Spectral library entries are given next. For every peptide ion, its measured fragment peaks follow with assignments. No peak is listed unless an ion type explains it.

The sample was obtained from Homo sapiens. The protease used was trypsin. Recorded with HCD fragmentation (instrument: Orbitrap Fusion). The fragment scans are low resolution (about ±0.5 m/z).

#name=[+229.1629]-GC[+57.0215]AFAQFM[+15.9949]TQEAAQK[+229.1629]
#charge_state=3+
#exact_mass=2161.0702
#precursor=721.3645
mz | I | ion
:-: | :-: | :-:
368.9 | 226 | b5(2+)
376.4 | 644 | y1
377.3 | 191 | y1 M+1
487.4 | 162 | y2-17
490.4 | 126 | a3
504.4 | 499 | y2
505.4 | 152 | y2 M+1
518.4 | 380 | b3
575.5 | 571 | y3
646.4 | 644 | y4
665.4 | 679 | b4
666.5 | 248 | b4 M+1
736.5 | 576 | b5
737.5 | 207 | b5 M+1
775.6 | 419 | y5
776.7 | 164 | y5 M+1
836.6 | 135 | a6
864.6 | 1000 | b6
865.6 | 505 | b6 M+1
903.7 | 122 | y6
1004.7 | 188 | y7
1005.8 | 135 | y7 M+1
1011.7 | 389 | b7
1012.7 | 216 | b7 M+1
//
Probability correct: 99%